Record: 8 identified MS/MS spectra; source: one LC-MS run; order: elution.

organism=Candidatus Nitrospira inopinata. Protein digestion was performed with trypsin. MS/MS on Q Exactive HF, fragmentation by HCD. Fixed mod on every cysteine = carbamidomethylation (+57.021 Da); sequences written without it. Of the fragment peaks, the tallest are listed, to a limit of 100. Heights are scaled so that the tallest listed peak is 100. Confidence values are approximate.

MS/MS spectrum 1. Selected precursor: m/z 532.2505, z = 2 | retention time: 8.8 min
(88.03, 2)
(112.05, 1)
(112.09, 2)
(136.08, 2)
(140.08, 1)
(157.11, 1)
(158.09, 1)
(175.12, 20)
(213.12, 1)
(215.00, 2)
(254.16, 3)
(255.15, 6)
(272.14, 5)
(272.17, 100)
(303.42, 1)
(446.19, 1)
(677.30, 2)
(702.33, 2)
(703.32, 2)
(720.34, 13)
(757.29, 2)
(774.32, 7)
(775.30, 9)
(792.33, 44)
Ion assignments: y1+ 175.12, y2+ 272.17, b5+ 677.30, b6+ 792.33, y1-H2O+ 157.11, y1-NH3+ 158.09, y2-H2O+ 254.16, y2-NH3+ 255.15, b6-H2O+ 774.32, b6-NH3+ 775.30, DR internal 272.14, R-NH3 immonium 112.09, Y immonium 136.08
Best candidate: QNYDRDPR - strong
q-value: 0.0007; Protein: Glutamine synthetase (glnA, A0A0S4KQM4); Protein's organism: Candidatus Nitrospira; Residues whose order the peaks leave open: Q1-R5

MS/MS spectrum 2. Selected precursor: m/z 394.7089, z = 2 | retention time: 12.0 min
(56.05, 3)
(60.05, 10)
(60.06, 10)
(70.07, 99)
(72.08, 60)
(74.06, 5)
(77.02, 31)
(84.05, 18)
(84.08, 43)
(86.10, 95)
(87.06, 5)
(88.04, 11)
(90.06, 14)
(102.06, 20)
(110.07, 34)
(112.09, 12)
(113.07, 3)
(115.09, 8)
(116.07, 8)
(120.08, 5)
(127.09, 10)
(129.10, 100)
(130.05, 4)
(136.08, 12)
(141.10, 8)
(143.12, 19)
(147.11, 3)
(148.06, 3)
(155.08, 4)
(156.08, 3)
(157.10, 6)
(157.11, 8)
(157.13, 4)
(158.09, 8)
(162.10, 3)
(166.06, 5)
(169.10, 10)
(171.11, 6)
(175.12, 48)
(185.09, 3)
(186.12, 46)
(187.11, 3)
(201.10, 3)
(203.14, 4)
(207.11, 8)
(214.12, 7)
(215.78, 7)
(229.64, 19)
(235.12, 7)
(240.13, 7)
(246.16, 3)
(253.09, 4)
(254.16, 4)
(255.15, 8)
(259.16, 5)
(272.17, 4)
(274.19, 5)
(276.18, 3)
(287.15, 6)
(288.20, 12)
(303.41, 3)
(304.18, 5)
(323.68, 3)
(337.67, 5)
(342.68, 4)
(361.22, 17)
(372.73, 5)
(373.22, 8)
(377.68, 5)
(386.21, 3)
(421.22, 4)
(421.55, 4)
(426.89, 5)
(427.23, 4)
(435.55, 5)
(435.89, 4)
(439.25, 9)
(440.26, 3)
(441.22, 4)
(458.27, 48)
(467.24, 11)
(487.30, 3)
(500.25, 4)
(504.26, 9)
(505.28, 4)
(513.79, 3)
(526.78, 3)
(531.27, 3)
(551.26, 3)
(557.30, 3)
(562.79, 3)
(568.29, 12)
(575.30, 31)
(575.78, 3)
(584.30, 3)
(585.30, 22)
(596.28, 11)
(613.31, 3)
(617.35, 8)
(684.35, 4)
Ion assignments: y1+ 175.12, y2+ 272.17, y3+ 373.22, y4+ 504.26, y5+ 575.30, b2+ 214.12, y1-H2O+ 157.11, y1-NH3+ 158.09, y2-H2O+ 254.16, y2-NH3+ 255.15, b6-H2O+ 596.28, a1+ 87.06, a2+ 186.12, P immonium 70.07, V immonium 72.08, T immonium 74.06, R-NH3 immonium 112.09
Best candidate: NVAMTPR - very strong
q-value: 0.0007; Protein: Cold shock protein modulated with ribosomal subunit interface-like protein (cspB, A0A0S4KT77); Protein's organism: Candidatus Nitrospira; Residues whose order the peaks leave open: N1-V2

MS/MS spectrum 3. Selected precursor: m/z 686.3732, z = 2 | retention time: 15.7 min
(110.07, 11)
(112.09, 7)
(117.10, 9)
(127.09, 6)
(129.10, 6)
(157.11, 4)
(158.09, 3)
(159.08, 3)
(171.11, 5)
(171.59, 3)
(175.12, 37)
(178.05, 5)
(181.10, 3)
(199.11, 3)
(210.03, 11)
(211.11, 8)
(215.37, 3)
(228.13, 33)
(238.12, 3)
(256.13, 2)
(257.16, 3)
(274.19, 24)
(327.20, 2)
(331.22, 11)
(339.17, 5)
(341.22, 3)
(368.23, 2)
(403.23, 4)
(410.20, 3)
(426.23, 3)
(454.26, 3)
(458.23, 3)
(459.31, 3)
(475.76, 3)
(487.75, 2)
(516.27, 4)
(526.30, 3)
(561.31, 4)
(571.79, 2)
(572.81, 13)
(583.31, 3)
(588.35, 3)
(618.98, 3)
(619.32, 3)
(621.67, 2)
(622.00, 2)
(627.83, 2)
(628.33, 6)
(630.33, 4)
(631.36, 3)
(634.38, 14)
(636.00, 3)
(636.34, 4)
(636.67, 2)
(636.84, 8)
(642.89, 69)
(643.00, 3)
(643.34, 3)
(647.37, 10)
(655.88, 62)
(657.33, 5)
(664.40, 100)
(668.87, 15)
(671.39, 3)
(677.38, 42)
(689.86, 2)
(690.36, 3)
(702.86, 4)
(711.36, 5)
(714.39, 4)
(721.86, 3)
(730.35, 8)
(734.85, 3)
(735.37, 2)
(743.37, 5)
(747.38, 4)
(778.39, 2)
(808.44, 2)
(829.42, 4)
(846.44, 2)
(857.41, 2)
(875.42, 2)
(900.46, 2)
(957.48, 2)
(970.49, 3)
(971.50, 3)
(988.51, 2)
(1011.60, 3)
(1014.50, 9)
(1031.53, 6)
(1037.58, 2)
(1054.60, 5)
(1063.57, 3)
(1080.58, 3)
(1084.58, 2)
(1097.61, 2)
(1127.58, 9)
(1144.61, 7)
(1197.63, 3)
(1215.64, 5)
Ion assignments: y1+ 175.12, y2+ 331.22, y4+ 561.31, y6+ 747.38, y7+ 846.44, y9++ 487.75, y10+ 1031.53, y10++ 516.27, y11+ 1144.61, y11++ 572.81, y12++ 636.84, b2+ 228.13, b3+ 341.22, b6+ 526.30, b12+ 1197.63, y1-H2O+ 157.11, y1-NH3+ 158.09, y6-NH3+ 730.35, y7-NH3+ 829.42, y8-NH3+ 900.46, y9-NH3+ 957.48, y10-NH3+ 1014.50, y11-NH3+ 1127.58, y12-H2O++ 627.83, y12-NH3++ 628.33, b2-NH3+ 211.11, R-NH3 immonium 112.09
Best candidate: VQLGGAVGETERR - very strong
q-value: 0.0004; Protein: 4-alpha-glucanotransferase (malQ, A0A0S4KXX2); Protein's organism: Candidatus Nitrospira; Residues whose order the peaks leave open: G5-A6, G8-E9, T10-E11

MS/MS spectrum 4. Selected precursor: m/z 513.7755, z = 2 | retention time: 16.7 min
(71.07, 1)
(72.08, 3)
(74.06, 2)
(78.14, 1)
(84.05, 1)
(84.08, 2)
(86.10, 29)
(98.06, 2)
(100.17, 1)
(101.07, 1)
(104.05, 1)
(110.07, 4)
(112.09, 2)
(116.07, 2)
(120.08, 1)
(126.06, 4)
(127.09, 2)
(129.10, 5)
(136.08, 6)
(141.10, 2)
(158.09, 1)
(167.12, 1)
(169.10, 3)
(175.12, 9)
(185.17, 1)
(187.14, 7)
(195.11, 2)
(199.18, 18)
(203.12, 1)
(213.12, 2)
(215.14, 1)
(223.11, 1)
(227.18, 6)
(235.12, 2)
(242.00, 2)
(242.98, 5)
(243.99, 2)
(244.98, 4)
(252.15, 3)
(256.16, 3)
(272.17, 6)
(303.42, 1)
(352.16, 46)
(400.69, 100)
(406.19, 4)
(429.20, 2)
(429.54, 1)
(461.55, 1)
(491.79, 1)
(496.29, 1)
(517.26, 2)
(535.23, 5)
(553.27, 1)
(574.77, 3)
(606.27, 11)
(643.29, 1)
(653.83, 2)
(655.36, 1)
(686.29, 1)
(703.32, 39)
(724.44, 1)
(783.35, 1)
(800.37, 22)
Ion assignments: y1+ 175.12, y3+ 406.19, y4+ 535.23, y5+ 606.27, y6+ 703.32, y6++ 352.16, y7+ 800.37, y7++ 400.69, b2+ 227.18, y1-NH3+ 158.09, y6-NH3+ 686.29, a2+ 199.18, PA-CO internal 141.10, PP-CO internal 167.12, PA internal 169.10, PP internal 195.11, E-H2O immonium 84.05, L/I immonium 86.10, R-NH3 immonium 112.09
Best candidate: ILPPAEACR - very strong
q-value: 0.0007; Protein: Isocitrate dehydrogenase [NADP] (idh, A0A0S4KL79); Protein's organism: Candidatus Nitrospira; Residues whose order the peaks leave open: A7-C8

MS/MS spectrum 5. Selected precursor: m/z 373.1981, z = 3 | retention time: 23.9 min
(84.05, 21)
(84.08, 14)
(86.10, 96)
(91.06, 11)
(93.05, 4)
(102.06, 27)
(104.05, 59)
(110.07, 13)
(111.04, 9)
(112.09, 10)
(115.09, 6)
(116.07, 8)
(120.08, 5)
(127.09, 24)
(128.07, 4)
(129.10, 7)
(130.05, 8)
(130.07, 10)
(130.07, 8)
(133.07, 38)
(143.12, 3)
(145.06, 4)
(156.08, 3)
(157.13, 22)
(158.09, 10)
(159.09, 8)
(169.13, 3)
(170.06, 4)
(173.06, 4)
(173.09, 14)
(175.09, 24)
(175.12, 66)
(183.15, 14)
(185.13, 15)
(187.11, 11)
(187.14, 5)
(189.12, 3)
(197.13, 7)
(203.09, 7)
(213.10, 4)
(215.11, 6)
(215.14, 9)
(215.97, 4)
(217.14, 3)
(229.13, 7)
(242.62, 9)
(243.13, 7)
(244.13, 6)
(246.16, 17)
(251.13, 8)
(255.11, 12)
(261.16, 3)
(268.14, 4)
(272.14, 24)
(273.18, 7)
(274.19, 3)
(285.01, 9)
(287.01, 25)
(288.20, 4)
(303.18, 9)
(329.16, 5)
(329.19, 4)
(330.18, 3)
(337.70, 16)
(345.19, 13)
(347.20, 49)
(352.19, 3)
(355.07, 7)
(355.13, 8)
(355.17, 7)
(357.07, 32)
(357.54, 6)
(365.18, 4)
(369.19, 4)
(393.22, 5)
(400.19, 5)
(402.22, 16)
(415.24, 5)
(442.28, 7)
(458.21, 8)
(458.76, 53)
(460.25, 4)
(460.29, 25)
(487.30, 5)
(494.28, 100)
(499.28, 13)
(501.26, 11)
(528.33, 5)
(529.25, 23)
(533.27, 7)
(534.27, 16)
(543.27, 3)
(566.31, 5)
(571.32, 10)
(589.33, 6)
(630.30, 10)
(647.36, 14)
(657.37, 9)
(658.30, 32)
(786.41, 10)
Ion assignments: y1+ 175.12, y2+ 246.16, y3+ 347.20, y4+ 460.29, y5+ 589.33, b2+ 272.14, b3+ 458.21, b4+ 529.25, b5+ 658.30, y1-NH3+ 158.09, y2-NH3+ 229.13, y3-H2O+ 329.19, y3-NH3+ 330.18, y4-H2O+ 442.28, y5-H2O+ 571.32, b2-NH3+ 255.11, a4+ 501.26, a5+ 630.30, RWAE internal 543.27, E-H2O immonium 84.05, L/I immonium 86.10, E immonium 102.06, R-NH3 immonium 112.09, W immonium 159.09
Best candidate: DRWAELTAR - very strong
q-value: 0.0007; Protein: CBS domain-containing protein (NITINOP_2750, A0A0S4KWY4); Protein's organism: Candidatus Nitrospira; Residues whose order the peaks leave open: D1-R2

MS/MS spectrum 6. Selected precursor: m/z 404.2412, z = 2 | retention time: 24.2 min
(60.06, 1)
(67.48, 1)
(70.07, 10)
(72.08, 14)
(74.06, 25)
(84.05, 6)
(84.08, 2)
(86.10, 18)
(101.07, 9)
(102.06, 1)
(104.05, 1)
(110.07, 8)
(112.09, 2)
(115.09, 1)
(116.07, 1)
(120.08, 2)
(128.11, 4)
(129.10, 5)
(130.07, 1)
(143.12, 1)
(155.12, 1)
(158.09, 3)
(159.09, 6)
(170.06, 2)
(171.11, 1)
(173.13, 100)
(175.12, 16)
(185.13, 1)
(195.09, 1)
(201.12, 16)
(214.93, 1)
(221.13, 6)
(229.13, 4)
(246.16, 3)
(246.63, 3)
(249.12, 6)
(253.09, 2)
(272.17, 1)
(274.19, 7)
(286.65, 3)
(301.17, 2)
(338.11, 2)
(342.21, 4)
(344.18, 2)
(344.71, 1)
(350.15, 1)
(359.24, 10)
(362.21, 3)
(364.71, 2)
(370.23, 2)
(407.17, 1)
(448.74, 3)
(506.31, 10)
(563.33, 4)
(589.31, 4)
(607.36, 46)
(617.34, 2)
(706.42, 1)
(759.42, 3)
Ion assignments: y1+ 175.12, y2+ 246.16, y3+ 359.24, y4+ 506.31, y5+ 607.36, y6+ 706.42, b2+ 201.12, y1-NH3+ 158.09, y2-NH3+ 229.13, y3-NH3+ 342.21, y6-H2O++ 344.71, a1+ 74.06, a2+ 173.13, LA internal 185.13, TF-CO internal 221.13, TF internal 249.12, TFL internal 362.21, V immonium 72.08, L/I immonium 86.10, R-NH3 immonium 112.09, F immonium 120.08
Best candidate: TVTFLAR - very strong
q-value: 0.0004; Protein: N5-carboxyaminoimidazole ribonucleotide synthase (purK, A0A0S4KST8); Protein's organism: Candidatus Nitrospira; Residues whose order the peaks leave open: none

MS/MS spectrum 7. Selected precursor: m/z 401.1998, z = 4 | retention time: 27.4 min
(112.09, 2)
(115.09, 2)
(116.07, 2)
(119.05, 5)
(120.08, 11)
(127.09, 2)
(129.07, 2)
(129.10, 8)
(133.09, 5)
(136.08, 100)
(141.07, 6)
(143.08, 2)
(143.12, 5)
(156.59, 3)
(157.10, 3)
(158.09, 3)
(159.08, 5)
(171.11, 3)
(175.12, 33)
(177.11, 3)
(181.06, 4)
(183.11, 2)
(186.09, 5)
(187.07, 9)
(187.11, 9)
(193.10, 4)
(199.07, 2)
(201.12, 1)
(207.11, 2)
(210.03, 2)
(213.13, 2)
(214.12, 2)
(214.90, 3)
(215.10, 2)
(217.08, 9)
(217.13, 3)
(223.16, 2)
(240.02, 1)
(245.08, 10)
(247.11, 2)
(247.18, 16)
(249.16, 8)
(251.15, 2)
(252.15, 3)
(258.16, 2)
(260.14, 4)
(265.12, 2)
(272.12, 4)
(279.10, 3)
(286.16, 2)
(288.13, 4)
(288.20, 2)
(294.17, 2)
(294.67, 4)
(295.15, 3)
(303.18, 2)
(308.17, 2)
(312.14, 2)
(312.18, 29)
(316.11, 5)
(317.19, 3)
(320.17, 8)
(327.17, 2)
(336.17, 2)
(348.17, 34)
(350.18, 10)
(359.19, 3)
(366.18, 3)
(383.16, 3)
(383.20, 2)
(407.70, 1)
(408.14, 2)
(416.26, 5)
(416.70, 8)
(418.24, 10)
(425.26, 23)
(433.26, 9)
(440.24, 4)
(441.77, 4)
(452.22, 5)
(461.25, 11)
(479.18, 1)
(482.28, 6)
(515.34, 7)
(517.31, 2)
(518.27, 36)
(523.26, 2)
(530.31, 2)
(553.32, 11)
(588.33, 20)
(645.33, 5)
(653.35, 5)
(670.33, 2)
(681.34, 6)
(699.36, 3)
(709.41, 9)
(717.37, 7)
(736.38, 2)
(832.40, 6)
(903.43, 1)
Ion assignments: y1+ 175.12, y2+ 312.18, y2++ 156.59, y3+ 425.26, y3++ 213.13, y4+ 588.33, y4++ 294.67, y5+ 717.37, y5++ 359.19, y6+ 832.40, y6++ 416.70, y7+ 903.43, y7++ 452.22, b3+ 366.18, y1-NH3+ 158.09, y2-H2O+ 294.17, y2-NH3+ 295.15, y6-H2O++ 407.70, b3-H2O+ 348.17, b4-H2O+ 461.25, b5-H2O+ 518.27, b6-H2O+ 681.34, a2+ 201.12, IG-CO internal 143.12, AD-CO internal 159.08, IG internal 171.11, AD internal 187.07, DE-CO internal 217.08, HI-CO internal 223.16, DE internal 245.08, HI internal 251.15, HIG internal 308.17, ADE internal 316.11, DEY internal 408.14, YADE internal 479.18, R-NH3 immonium 112.09, Y immonium 136.08
Best candidate: EVHIGYADEYIHR - very strong
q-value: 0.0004; Protein: Indoleamine 2,3-dioxygenase (NITINOP_1554, A0A0S4KQ16); Protein's organism: Candidatus Nitrospira; Residues whose order the peaks leave open: E1-H3, I4-Y6

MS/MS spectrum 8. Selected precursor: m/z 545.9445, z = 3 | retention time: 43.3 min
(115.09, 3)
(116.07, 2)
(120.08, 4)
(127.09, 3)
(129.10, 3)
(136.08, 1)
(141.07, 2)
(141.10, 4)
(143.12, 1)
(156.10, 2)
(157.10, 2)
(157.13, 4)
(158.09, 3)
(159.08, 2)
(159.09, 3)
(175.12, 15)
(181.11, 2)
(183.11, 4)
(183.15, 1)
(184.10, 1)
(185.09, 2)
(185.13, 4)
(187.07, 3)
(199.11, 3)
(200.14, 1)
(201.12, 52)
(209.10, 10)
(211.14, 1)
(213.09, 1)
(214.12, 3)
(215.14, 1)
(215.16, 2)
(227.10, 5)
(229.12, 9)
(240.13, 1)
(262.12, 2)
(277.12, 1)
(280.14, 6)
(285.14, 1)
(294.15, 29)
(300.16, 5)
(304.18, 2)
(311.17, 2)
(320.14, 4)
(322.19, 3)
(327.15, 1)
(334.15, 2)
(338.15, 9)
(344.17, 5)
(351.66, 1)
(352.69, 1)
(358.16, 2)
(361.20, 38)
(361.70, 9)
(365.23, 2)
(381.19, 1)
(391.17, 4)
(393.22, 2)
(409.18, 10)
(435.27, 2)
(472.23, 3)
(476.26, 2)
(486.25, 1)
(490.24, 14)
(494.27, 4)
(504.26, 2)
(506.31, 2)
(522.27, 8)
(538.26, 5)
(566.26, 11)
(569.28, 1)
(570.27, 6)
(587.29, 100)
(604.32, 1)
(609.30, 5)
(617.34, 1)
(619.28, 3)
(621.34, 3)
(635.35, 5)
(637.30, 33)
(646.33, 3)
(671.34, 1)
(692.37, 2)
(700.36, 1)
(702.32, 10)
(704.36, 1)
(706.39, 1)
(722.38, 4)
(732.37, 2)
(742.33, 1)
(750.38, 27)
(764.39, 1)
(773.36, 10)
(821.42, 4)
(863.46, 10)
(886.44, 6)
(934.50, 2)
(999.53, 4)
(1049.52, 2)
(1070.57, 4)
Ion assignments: y1+ 175.12, y2+ 361.20, y3+ 490.24, y4+ 587.29, y4++ 294.15, y5+ 702.32, y5++ 351.66, y6+ 773.36, y7+ 886.44, y8+ 999.53, y9+ 1070.57, y10++ 604.32, y12++ 704.36, b2+ 229.12, b3+ 358.16, b5+ 566.26, b6+ 637.30, b7+ 750.38, b8+ 863.46, b9+ 934.50, b10+ 1049.52, y1-NH3+ 158.09, y2-NH3+ 344.17, y3-H2O+ 472.23, y4-H2O+ 569.28, y4-NH3+ 570.27, y4-H2O++ 285.14, b6-H2O+ 619.28, b7-H2O+ 732.37, a2+ 201.12, a5+ 538.26, a6+ 609.30, a7+ 722.38, AI-CO internal 157.13, AD-CO internal 159.08, AH-CO internal 181.11, DP-CO internal 185.09, AI internal 185.13, AD internal 187.07, PE-CO internal 199.11, AH internal 209.10, DP internal 213.09, PE internal 227.10, AHA internal 280.14, LAD internal 300.16, EAH-H2O internal 320.14, HAI internal 322.19, EAH internal 338.15, AHAI internal 393.22, EAHA internal 409.18, HAIL internal 435.27, W immonium 159.09
Best candidate: DLEAHAILADPEWR - very strong
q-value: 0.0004; Protein: Lipoprotein (NITINOP_2911, A0A0S4KZL2); Protein's organism: Candidatus Nitrospira; Residues whose order the peaks leave open: D1-L2